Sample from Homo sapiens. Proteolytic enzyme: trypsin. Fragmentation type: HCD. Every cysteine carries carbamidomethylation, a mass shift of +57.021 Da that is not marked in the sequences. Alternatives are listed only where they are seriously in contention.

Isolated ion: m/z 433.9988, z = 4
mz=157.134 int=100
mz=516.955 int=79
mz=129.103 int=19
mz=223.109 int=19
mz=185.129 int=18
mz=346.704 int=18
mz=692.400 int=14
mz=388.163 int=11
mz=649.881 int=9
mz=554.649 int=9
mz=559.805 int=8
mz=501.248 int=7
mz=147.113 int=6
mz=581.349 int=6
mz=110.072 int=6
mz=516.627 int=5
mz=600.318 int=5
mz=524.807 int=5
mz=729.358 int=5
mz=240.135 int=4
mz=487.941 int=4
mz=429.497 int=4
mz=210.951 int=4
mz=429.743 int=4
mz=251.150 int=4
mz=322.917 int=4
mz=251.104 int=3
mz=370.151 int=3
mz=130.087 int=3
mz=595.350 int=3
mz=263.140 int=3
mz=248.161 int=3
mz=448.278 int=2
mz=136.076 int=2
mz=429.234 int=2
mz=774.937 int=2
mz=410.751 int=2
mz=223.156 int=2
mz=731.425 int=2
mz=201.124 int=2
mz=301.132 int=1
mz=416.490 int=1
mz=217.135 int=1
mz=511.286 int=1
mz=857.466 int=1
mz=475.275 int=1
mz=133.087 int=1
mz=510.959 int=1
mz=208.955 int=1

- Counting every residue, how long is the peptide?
  15 residues.

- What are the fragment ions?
  147.113 y1; 248.161 y2; 448.278 y4; 595.350 y5; 692.400 y6; 346.704 y6++; 410.751 y7++; 475.275 y8++; 524.807 y9++; 581.349 y10++; 649.881 y11++; 487.941 y12+++; 516.955 y13+++; 554.649 y14+++; 185.129 b2; 429.234 b11+++; 129.103 y1-H2O; 130.087 y1-NH3; 157.134 a2; 429.497 prec-H2O++++; 429.743 prec-NH3++++; 201.124 int IS; 223.109 int SY-CO; 223.156 int HL-CO; 251.104 int SY; 251.150 int HL; 301.132 int YH; 370.151 int SYH-H2O; 388.163 int SYH; 501.248 int ISYH; 110.072 H immonium; 136.076 Y immonium

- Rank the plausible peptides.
  AISYHLVQ(+0.98)KPFSLTK (high)

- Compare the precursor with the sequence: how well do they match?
  Since the calculated m/z is 433.9963, the error works out to +5.8 ppm.

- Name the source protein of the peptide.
  FAST kinase domain-containing protein 4 (TBRG4, Q969Z0), residues 278 to 292.

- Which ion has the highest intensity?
  The annotation at m/z 157.134 is a2, which stands for the first 2 residues (AI), charge 1+, minus CO.

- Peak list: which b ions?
  b2 and b11.